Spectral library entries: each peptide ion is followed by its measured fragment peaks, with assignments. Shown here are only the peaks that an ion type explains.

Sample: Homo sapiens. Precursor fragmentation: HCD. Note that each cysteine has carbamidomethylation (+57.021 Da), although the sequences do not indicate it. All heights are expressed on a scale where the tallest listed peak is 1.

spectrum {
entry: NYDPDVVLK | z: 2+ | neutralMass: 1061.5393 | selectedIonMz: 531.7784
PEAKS
129.103 : 0.087 <y1-H2O>, 130.087 : 0.068 <y1-NH3>, 136.076 : 0.472 <Imm-Y>, 147.113 : 0.149 <y1>, 213.087 : 0.088 <int(DP)>,
242.187 : 0.022 <y2-H2O>, 250.119 : 0.938 <a2>, 260.197 : 0.137 <y2>, 261.087 : 0.214 <b2-NH3>, 278.114 : 0.259 <b2>,
312.155 : 0.188 <int(PDV)>, 328.115 : 0.074 <int(DPD)>, 335.711 : 0.198 <y6^2+>, 359.265 : 0.144 <y3>, 375.129 : 0.023 <b3-H2O>,
376.114 : 0.059 <b3-NH3>, 393.140 : 0.088 <b3>, 411.224 : 0.180 <int(PDVV)>, 427.183 : 0.161 <int(DPDV)>, 458.334 : 0.122 <y4>,
523.267 : 0.024 <p-NH3^2+>, 524.309 : 0.075 <int(PDVVL)>, 573.361 : 0.066 <y5>, 652.404 : 0.020 <y6-H2O>, 670.414 : 1.000 <y6>,
767.425 : 0.023 <y7-H2O>, 785.441 : 0.454 <y7>, 948.507 : 0.034 <y8>
}
Confidence: confident

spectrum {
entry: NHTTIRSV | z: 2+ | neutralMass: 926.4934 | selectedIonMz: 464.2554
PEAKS
72.082 : 0.102 <Imm-V>, 86.097 : 0.104 <Imm-L/I>, 110.072 : 0.434 <Imm-H>, 118.087 : 0.023 <y1>, 187.108 : 0.022 <y2-H2O>,
205.119 : 0.046 <y2>, 224.114 : 0.142 <a2>, 235.083 : 0.675 <b2-NH3>, 239.114 : 0.062 <int(HT)>, 252.109 : 1.000 <b2>,
336.131 : 0.072 <b3-NH3>, 344.193 : 0.045 <y3-NH3>, 353.158 : 0.046 <b3>, 361.220 : 0.036 <y3>, 397.202 : 0.156 <b7-NH3^2+>,
398.228 : 0.430 <y7-H2O^2+>, 405.716 : 0.084 <b7^2+>, 407.233 : 0.243 <y7^2+>, 455.249 : 0.292 <p-H2O^2+>, 455.742 : 0.372 <p-NH3^2+>,
474.306 : 0.074 <y4>, 575.352 : 0.368 <y5>, 658.390 : 0.109 <y6-H2O>, 676.399 : 0.958 <y6>
}
Confidence: confident

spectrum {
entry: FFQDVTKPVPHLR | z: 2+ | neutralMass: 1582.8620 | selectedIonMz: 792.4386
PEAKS
110.071 : 0.052 <Imm-H>, 120.081 : 0.278 <Imm-F>, 175.118 : 0.066 <y1>, 201.123 : 0.265 <int(VT)>, 244.094 : 0.100 <int(QD)>,
267.150 : 0.160 <a2>, 295.146 : 0.112 <b2>, 522.312 : 0.322 <y4>, 538.231 : 0.297 <b4>, 636.369 : 0.095 <y11-H2O^2+>,
645.371 : 0.146 <y11^2+>, 718.436 : 1.000 <y6>, 718.907 : 0.112 <y12^2+>, 783.923 : 0.099 <p-NH3^2+>, 846.536 : 0.151 <y7>,
947.576 : 0.541 <y8>, 1161.680 : 0.282 <y10>
}
Confidence: confident